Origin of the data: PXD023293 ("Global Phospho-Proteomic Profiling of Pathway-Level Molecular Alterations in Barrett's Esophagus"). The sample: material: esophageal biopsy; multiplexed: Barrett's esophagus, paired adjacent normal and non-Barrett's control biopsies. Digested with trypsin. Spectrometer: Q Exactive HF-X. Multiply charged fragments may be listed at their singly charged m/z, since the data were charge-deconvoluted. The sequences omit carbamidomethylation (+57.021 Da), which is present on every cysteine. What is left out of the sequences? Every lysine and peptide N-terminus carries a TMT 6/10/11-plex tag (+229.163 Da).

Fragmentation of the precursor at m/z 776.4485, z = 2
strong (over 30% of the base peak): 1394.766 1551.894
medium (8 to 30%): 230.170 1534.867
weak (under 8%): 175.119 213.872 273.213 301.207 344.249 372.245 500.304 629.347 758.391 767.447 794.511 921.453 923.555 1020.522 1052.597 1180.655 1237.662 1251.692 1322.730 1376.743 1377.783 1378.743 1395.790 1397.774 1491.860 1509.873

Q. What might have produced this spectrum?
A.
- AAQEEYVKR	99%

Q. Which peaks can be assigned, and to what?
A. {"175.119": "y1", "794.511": "y4", "923.555": "y5", "1052.597": "y6", "1180.655": "y7", "1251.692": "y8", "301.207": "b1", "372.245": "b2", "500.304": "b3", "629.347": "b4", "758.391": "b5", "921.453": "b6", "1020.522": "b7", "1377.783": "b8", "273.213": "a1", "344.249": "a2", "767.447": "p-H2O++", "1551.894": "p", "230.170": "intact tag"}

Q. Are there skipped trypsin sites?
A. 1 missed: after K8.